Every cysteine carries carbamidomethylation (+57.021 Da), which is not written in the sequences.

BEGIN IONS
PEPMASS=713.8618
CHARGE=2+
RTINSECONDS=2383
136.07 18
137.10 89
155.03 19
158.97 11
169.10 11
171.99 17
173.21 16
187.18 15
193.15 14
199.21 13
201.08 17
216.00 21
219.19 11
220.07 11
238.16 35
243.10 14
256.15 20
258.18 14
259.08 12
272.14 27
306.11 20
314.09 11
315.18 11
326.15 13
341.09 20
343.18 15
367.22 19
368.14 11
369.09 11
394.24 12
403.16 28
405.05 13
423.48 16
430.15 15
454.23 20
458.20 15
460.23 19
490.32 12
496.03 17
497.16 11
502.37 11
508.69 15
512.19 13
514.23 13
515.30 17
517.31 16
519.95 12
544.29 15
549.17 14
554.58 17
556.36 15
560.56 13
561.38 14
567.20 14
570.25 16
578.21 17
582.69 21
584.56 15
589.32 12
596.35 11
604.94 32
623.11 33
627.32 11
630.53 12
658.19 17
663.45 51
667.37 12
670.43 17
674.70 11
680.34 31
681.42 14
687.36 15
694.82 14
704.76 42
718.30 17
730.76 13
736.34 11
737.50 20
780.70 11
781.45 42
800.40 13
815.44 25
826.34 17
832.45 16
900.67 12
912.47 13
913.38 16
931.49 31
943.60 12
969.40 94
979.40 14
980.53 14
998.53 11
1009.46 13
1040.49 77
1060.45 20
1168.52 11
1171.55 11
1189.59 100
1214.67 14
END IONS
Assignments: 155.03 -> y1 +K[+8.0142], 256.15 -> y2 +T, 403.16 -> y3 +F, 589.32 -> y4 +W, 718.30 -> y5 +E, 832.45 -> y6 +N, 931.49 -> y7 +V, 1060.45 -> y8 +E, 1189.59 -> y9 +E, 663.45 -> y10 2+ +K[+8.0142], 238.16 -> b2 +TK[+8.0142], 367.22 -> b3 +E, 1171.55 -> b9, 137.10 -> y1-H2O, 704.76 -> parent-H2O 2+, 158.97 -> imm W
Candidate sequences:
1. TK[+8.0142]EEVNEWFTK[+8.0142]	very high
Elemental formula: C52[13C]12H95N11[15N]4O21 | Calculated monoisotopic mass: 1425.7111 Da | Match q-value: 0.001 | Protein: mRNA turnover protein 4 homolog (MRTO4, Q9UKD2) | Location: 108-118 | Taxon: Homo sapiens | Precursor neutral mass: 1425.709 Da | Order not shown by the fragments: none

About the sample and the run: Organism of origin: Homo sapiens. Recorded for this sample: strain: HEK293 Flp-In T-REx; material: whole cell lysate; medium: SILAC DMEM high glucose with 10% dialyzed FBS; time: 72 h after siRNA transfection; silac mix: TRABD siRNA versus non-targeting siRNA. The protease used was trypsin. Note that the data were acquired on Orbitrap Ascend with HCD fragmentation. Low-resolution MS/MS; allow 0.5 m/z on fragment masses.